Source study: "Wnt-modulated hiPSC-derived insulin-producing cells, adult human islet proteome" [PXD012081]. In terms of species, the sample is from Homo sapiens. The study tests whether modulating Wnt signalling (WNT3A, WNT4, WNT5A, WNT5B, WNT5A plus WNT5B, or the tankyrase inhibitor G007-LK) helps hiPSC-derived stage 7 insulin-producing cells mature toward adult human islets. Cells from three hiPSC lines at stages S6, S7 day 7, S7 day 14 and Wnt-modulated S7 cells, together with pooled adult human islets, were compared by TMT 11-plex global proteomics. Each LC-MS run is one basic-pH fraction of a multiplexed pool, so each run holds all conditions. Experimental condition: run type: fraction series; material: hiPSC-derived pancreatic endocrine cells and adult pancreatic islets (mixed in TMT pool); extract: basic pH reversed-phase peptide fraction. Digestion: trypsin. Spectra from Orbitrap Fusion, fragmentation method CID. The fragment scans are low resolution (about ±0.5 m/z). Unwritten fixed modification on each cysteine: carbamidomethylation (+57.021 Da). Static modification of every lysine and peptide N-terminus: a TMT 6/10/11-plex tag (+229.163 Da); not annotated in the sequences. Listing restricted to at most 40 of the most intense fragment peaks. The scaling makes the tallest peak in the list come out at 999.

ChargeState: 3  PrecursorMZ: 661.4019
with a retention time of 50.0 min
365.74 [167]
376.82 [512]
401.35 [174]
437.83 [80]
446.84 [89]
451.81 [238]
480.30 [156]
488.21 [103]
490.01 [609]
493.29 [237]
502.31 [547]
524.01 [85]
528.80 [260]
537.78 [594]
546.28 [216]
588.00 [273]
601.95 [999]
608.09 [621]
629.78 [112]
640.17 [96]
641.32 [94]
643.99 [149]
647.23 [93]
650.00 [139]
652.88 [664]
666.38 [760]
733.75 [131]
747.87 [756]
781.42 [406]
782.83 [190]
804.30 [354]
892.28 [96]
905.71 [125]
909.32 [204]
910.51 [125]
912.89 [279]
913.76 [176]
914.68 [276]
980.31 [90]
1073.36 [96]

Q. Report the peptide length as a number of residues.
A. It contains 12 residues.

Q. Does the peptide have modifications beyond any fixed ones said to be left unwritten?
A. None.

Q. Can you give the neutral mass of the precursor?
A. It is 1981.184 Da, since (m/z − 1.00728) × 3 gives that value.

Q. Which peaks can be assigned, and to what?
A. {"y4": 781.42, "y5": 909.32, "b6++": 502.31, "b7++": 537.78, "b9++": 666.38, "b10++": 747.87, "b11++": 804.30, "y5 M+1": 910.51}

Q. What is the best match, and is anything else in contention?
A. KAAATTAQEYLK, 99%

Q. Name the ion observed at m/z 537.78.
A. Ion b7++ is the peak at m/z 537.78: the first 7 residues (KAAATTA), charge 2+.

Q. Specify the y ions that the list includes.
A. y4 and y5.

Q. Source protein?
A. Villin-1 (VIL1, P09327), residues 672 to 683.

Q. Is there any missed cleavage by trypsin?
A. The chain stayed uncut after K1, which makes 1.